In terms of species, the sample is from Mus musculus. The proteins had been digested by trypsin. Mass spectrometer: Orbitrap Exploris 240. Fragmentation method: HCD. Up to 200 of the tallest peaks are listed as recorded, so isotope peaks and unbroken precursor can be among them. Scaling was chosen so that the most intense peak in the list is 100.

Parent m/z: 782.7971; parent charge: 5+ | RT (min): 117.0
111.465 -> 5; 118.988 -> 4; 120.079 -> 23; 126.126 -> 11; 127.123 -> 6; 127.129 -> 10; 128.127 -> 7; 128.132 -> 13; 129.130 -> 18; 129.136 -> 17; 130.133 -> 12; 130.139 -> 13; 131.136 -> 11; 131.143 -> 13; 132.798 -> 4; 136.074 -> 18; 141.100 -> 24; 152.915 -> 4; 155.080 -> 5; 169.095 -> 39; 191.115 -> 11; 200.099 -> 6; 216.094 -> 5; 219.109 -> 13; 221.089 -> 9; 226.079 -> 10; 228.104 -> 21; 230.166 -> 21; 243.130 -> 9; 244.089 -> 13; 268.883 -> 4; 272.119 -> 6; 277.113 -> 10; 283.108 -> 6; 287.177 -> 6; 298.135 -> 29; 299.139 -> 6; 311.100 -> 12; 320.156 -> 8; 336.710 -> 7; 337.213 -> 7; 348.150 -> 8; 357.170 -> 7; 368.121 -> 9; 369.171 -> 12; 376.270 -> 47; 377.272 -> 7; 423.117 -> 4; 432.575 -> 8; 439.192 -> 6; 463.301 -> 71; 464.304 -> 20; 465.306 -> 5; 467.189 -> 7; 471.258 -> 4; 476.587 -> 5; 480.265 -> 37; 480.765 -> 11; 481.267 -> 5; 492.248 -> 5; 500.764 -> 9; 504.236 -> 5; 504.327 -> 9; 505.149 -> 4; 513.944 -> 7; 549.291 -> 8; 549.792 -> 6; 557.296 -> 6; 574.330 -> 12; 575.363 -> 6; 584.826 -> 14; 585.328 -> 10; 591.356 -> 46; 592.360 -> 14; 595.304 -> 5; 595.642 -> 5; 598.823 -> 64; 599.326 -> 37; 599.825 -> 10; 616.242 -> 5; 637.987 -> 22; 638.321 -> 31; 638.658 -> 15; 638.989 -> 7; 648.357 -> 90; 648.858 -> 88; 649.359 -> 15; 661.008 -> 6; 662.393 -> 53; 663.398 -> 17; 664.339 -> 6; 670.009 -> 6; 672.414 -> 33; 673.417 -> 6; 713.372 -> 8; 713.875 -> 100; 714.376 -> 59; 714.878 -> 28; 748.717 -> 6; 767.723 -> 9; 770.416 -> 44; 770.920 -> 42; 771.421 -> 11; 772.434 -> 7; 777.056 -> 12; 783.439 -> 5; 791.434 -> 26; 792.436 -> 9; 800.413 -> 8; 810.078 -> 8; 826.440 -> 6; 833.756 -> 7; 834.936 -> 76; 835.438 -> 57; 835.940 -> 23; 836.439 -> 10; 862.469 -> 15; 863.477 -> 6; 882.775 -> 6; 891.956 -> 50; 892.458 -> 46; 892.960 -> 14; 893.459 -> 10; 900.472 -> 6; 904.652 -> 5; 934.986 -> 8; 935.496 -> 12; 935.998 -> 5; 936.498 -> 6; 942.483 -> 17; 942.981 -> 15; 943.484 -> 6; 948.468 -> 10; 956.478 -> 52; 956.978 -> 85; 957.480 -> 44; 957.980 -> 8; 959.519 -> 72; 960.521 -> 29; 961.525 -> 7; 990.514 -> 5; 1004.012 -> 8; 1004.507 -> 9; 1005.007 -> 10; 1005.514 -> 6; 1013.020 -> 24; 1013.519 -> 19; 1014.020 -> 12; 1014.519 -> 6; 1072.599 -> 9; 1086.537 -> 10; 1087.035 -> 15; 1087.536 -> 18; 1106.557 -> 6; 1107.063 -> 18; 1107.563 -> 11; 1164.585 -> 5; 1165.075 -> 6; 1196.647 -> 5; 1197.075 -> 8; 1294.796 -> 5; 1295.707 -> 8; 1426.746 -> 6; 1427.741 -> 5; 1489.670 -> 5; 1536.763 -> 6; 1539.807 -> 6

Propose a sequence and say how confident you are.
[+229.1629]-SAIRDNNPVVMLENELM[+15.9949]YGVAFELPAEAQSK[+229.1629] [0.99]

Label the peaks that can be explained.
120.079	immonium F
126.126	tag reporter
127.123	tag reporter
127.129	tag reporter
128.127	tag reporter
128.132	tag reporter
129.130	tag reporter
129.136	tag reporter
130.133	tag reporter
130.139	tag reporter
131.136	tag reporter
131.143	tag reporter
136.074	immonium Y
141.100	int. PA-CO
169.095	int. PA
191.115	int. AF-CO
200.099	int. AQ
216.094	int. QS
219.109	int. AF
221.089	int. YG
226.079	int. EN-H2O
230.166	intact tag
243.130	int. LE
244.089	int. EN
272.119	int. AEA
277.113	int. FE
283.108	int. M[+15.9949]Y-CO
287.177	y3-H2O^2+
298.135	int. PAE
299.139	int. PAE iso1
311.100	int. M[+15.9949]Y
320.156	int. YGV
348.150	int. AFE
357.170	int. LEN
368.121	int. M[+15.9949]YG
369.171	int. PAEA
376.270	y1
377.272	y1 iso1
463.301	y2
464.304	y2 iso1
465.306	y2 iso2
467.189	int. M[+15.9949]YGV
471.258	y7-H2O^2+
480.265	y7^2+
480.765	y7^2+ iso1
481.267	y7^2+ iso2
492.248	b7-NH3^2+
500.764	b7^2+
549.291	b8^2+
549.792	b8^2+ iso1
574.330	y3-NH3
591.356	y3
592.360	y3 iso1
598.823	b9^2+
599.326	b9^2+ iso1
599.825	b9^2+ iso2
648.357	b10^2+
648.858	b10^2+ iso1
649.359	b10^2+ iso2
662.393	y4
663.398	y4 iso1
713.875	b11^2+
714.376	b11^2+ iso1
714.878	b11^2+ iso2
770.416	b12^2+
770.920	b12^2+ iso1
771.421	b12^2+ iso2
772.434	b5
791.434	y5
792.436	y5 iso1
834.936	b13^2+
835.438	b13^2+ iso1
835.940	b13^2+ iso2
836.439	b13^2+ iso3
862.469	y6
863.477	y6 iso1
891.956	b14^2+
892.458	b14^2+ iso1
892.960	b14^2+ iso2
893.459	b14^2+ iso3
956.478	b15^2+
956.978	b15^2+ iso1
957.480	b15^2+ iso2
957.980	b15^2+ iso3
959.519	y7
960.521	y7 iso1
961.525	y7 iso2
1004.012	b16-H2O^2+
1004.507	b16-H2O^2+ iso1
1005.007	b16-H2O^2+ iso2
1005.514	b16-H2O^2+ iso3
1013.020	b16^2+
1013.519	b16^2+ iso1
1014.020	b16^2+ iso2
1014.519	b16^2+ iso3
1072.599	y8
1086.537	b17^2+
1087.035	b17^2+ iso1
1087.536	b17^2+ iso2
1196.647	b9
1295.707	b10
1426.746	b11
1427.741	b11 iso1

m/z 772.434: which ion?
You are looking at b5 at m/z 772.434, which corresponds to the first 5 residues (SAIRD), charge 1+.

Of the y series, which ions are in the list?
y1, y2, y3, y4, y5, y6, y7 and y8.

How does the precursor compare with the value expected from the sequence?
With a calculated m/z of 782.8084, the error comes to -14.5 ppm.

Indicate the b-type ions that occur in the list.
b5, b7, b8, b9, b10, b11, b12, b13, b14, b15, b16 and b17.